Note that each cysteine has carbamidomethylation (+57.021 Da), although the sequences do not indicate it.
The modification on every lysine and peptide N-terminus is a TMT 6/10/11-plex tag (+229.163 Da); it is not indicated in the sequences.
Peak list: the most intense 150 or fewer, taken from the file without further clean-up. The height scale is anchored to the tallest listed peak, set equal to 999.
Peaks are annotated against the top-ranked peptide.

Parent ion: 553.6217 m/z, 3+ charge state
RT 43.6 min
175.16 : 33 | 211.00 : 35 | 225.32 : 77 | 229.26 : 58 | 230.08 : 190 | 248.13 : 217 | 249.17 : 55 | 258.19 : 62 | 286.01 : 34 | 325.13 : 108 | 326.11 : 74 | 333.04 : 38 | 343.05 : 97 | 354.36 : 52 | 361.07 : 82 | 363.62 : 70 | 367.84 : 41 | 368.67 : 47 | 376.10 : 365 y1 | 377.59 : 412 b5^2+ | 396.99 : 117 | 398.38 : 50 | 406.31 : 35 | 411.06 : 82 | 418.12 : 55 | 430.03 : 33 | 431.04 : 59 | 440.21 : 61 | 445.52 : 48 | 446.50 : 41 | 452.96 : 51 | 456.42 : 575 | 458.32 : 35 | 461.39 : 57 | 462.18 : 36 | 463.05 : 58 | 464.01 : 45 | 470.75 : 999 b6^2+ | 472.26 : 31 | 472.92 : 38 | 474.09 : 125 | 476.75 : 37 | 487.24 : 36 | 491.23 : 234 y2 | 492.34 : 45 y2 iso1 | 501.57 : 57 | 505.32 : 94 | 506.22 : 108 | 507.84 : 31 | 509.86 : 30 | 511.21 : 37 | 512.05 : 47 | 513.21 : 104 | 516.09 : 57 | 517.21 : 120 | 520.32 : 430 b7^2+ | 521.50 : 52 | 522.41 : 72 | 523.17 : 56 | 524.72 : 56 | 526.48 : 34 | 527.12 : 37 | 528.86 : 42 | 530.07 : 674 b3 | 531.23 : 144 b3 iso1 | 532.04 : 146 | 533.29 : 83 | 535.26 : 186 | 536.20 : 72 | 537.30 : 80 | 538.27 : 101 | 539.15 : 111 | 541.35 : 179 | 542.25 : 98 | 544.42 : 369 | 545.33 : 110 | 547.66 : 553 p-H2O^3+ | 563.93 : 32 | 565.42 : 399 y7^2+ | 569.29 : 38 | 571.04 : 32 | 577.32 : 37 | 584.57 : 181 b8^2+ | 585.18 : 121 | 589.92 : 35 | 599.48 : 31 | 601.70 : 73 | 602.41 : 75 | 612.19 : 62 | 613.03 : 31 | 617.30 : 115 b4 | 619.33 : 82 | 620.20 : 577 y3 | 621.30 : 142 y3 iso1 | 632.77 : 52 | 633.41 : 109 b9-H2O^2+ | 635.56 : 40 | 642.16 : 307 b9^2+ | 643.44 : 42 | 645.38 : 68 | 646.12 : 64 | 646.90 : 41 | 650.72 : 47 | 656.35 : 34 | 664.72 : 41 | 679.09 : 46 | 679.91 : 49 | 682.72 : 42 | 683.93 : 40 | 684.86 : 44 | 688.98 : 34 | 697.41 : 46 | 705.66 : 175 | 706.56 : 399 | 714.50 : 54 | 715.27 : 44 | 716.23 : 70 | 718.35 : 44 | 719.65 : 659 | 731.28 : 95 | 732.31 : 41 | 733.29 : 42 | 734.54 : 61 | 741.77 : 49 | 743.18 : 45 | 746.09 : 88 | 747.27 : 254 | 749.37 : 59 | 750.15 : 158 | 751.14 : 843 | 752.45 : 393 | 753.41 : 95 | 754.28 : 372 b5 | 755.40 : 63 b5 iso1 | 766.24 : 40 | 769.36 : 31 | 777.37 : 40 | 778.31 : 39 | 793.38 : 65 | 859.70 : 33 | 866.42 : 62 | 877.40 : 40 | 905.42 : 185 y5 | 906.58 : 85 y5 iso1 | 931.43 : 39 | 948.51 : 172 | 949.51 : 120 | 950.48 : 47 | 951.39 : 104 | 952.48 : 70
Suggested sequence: GQDSHWVEDK
Assignment confidence: near certain, 98%
Could also be: none found
Precursor mass error: -2.0 ppm
Intensity explained: 36%
Backbone bonds with an ion: 7 of 9
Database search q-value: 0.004
Precursor neutral mass: 1657.843 Da
Order taken from the database: G1-D3

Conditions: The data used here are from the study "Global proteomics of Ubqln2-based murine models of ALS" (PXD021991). Species in the dataset: Homo sapiens and Mus musculus. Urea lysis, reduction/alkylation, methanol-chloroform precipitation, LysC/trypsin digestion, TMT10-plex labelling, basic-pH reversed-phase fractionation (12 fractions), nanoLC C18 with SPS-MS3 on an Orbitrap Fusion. Proteins were cut into peptides with trypsin. Fragmentation used: CID. MS2 resolution: low (0.5 m/z tolerance).